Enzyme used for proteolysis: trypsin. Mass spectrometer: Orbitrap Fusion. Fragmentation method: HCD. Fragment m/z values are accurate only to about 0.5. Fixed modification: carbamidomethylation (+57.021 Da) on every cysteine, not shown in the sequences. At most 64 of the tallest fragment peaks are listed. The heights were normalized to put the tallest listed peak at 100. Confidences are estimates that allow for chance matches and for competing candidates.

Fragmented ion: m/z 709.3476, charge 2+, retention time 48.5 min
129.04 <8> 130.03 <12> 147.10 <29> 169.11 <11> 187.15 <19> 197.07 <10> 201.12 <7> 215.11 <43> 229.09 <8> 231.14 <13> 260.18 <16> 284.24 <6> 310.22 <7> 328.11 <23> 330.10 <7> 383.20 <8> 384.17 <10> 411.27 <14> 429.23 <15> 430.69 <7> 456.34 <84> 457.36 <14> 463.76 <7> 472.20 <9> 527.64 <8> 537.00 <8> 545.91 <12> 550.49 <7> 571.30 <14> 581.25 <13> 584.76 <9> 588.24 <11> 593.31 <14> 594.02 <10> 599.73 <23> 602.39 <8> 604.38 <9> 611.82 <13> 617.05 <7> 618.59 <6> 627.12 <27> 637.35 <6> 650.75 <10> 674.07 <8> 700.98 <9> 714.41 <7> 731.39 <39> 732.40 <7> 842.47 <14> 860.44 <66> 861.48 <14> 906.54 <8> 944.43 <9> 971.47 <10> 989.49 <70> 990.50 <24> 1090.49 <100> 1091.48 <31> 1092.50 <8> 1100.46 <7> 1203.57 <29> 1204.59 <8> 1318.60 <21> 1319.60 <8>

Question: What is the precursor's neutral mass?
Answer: Mass (neutral) 1416.681 Da, computed as (m/z − 1.00728) × 2.

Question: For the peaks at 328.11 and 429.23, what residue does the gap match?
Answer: gap=101.12; residue=threonine (T); residue mass=101.05

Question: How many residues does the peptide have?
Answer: 12 amino acid residues.

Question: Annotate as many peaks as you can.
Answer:
| m/z | ion |
|---|---|
| 129.04 | y1-H2O |
| 130.03 | y1-NH3 |
| 147.10 | y1 |
| 187.15 | a2 |
| 197.07 | b2-H2O |
| 215.11 | b2 |
| 260.18 | y2 |
| 310.22 | b3-H2O |
| 328.11 | b3 |
| 411.27 | b4-H2O |
| 429.23 | b4 |
| 430.69 | y7²⁺ |
| 456.34 | y4 |
| 457.36 | y4 M+1 |
| 545.91 | y9²⁺ |
| 571.30 | y5 |
| 593.31 | y10-H2O²⁺ |
| 602.39 | y10²⁺ |
| 714.41 | y6-NH3 |
| 731.39 | y6 |
| 732.40 | y6 M+1 |
| 842.47 | y7-H2O |
| 860.44 | y7 |
| 861.48 | y7 M+1 |
| 944.43 | b8-H2O |
| 971.47 | y8-H2O |
| 989.49 | y8 |
| 990.50 | y8 M+1 |
| 1090.49 | y9 |
| 1091.48 | y9 M+1 |
| 1203.57 | y10 |
| 1204.59 | y10 M+1 |
| 1318.60 | y11 |
| 1319.60 | y11 M+1 |

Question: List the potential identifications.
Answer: {"VDLTEECDPVIK": "secure"}

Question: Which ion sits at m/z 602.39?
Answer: The m/z 602.39 peak is y10²⁺, meaning the last 10 residues (LTEECDPVIK), charge 2+.

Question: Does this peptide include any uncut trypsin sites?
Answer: There are none.

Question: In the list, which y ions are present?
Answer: y1, y2, y4, y5, y6, y7, y8, y9, y10 and y11.

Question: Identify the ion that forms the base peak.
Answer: At m/z 1090.49 the ion is y9, which denotes the last 9 residues (TEECDPVIK), charge 1+.